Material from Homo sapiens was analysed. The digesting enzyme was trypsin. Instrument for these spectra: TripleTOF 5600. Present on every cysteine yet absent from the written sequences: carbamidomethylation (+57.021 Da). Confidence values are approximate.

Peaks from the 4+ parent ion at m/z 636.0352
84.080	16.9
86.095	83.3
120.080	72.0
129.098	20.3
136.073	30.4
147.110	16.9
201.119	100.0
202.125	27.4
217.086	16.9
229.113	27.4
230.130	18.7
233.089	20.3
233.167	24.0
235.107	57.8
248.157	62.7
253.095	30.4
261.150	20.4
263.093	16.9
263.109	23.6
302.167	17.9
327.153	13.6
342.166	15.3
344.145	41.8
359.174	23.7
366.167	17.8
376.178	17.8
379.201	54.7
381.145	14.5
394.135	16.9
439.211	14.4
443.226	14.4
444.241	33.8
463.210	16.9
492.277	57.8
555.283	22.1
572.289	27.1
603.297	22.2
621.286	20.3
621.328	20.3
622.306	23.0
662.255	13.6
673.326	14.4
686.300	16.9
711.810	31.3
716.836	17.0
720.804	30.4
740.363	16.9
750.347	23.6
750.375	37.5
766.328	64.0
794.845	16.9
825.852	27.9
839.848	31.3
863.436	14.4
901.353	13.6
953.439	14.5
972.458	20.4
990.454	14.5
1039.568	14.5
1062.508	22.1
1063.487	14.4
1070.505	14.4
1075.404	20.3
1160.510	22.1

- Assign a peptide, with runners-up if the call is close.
  * DIDFLKEEEHDCFLEEIMTK - 0.99

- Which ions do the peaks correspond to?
  84.080 [imm(K-NH3)] | 86.095 [imm(L/I)] | 120.080 [imm(F)] | 147.110 [y1] | 201.119 [a2] | 229.113 [b2] | 248.157 [y2] | 302.167 [y5-H2O++] | 344.145 [b3] | 379.201 [y3] | 492.277 [y4] | 621.328 [y5] | 686.300 [b11++] | 711.810 [y11++] | 750.375 [y6] | 766.328 [b12++] | 839.848 [b13++] | 863.436 [y7] | 972.458 [b8-H2O] | 990.454 [b8]

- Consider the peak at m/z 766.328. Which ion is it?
  What appears at m/z 766.328 is b12++, namely the first 12 residues (DIDFLKEEEHDC), charge 2+.

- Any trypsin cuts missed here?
  Yes, 1: after K6.

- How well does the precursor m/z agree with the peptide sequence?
  Since the calculated m/z is 636.0435, the error works out to -13.1 ppm.